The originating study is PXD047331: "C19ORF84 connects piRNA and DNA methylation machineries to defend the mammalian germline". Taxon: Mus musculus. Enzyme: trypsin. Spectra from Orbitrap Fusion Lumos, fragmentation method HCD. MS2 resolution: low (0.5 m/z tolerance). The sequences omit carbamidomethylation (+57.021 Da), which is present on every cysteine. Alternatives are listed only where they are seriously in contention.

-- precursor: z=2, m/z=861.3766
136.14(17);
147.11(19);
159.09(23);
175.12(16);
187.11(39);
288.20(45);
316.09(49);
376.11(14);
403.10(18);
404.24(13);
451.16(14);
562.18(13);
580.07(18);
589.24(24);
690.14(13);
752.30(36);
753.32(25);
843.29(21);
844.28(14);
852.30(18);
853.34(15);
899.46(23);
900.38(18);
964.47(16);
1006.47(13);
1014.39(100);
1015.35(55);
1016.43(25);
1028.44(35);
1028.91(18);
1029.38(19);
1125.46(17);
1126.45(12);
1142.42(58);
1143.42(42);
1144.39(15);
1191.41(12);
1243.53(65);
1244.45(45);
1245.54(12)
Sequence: ADEYTQN[+0.9840]FYWDLR (0.95)
Mods: deamidation on N7
Calculated monoisotopic mass: 1720.7369 Da
Precursor error: +1.0 ppm
Bonds covered: 11 of 12
From protein: Cholesterol side-chain cleavage enzyme, mitochondrial (Cyp11a1, Q9QZ82)
Protein positions: 274-286
Taxon: Mus musculus
Precursor neutral mass: 1720.739 Da
Order taken from the database: A1-D2
What each peak is: imm Y 136.14; y1 175.12; b2 187.11; y2 288.20; b3 316.09; y3 403.10; a4 451.16; b5-H2O 562.18; b5 580.07; y4 589.24; b6-H2O 690.14; y5 752.30; precursor-H2O(2+) 852.30; y6 899.46; y7 1014.39; y7 13C 1015.35; y8-NH3 1125.46; y8-NH3 13C 1126.45; y8 1142.42; y8 13C 1143.42; y9 1243.53; y9 13C 1244.45